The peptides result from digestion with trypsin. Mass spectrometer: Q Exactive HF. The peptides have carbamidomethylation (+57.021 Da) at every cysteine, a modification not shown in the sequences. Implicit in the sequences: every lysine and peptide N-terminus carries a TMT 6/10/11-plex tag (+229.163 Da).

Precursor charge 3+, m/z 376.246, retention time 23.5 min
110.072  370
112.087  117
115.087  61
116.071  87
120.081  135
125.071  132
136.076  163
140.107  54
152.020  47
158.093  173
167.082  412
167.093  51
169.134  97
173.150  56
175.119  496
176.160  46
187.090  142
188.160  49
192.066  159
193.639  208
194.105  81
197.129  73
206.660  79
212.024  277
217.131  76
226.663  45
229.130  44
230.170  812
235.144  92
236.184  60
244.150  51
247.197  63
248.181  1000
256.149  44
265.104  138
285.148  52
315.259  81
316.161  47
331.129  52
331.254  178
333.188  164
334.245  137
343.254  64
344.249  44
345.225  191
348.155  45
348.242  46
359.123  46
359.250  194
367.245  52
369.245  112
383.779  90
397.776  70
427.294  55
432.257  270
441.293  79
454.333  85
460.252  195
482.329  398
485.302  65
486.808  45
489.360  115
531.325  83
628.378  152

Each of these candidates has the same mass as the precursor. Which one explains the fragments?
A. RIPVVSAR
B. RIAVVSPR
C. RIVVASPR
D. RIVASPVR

A, namely RIPVVSAR.

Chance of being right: 0.99
Fragment assignments:
175.12	y(1)
333.19	y(3)
432.26	y(4)
531.33	y(5)
628.38	y(6)
193.64	b(1) 2+
348.24	b(4) 2+
397.78	b(5) 2+
441.29	b(6) 2+
158.09	y(1)-NH3
229.13	y(2)-NH3
316.16	y(3)-NH3
482.33	b(2)-NH3
112.09	imm R-NH3
230.17	whole tag